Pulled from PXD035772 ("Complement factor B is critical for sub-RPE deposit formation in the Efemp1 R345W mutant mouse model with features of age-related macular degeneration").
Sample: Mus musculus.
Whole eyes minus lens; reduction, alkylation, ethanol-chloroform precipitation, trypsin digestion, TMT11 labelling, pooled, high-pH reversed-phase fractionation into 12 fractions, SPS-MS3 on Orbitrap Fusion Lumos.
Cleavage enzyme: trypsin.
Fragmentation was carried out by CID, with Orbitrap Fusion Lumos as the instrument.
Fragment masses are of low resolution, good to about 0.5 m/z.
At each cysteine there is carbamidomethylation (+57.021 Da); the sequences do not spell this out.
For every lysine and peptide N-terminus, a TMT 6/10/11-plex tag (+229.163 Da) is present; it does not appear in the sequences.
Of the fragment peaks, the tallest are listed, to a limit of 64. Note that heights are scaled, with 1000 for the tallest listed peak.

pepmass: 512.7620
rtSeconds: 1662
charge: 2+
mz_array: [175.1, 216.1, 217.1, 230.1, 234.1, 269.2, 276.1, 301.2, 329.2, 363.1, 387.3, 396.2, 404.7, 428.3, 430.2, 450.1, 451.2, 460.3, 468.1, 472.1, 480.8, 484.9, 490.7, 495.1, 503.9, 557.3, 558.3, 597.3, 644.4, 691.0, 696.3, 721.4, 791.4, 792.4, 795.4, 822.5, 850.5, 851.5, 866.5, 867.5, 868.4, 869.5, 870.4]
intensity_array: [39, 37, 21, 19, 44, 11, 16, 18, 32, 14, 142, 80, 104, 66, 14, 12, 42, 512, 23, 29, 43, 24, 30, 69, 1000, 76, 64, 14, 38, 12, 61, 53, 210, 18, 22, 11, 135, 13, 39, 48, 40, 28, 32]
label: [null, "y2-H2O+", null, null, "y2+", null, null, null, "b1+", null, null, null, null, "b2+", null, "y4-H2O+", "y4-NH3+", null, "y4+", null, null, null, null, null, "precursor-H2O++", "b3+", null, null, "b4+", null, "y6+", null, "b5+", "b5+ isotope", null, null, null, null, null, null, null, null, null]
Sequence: VVESM[+15.9949]QS
Match probability: 99%
Lower-ranked matches: -
Modified residues: oxidation on M5 | Elemental formula: C39[13C]4H74N9[15N]O16S | Calculated mass: 1023.5110 Da | Matched intensity: 49% | Backbone bonds with an ion: 5 of 6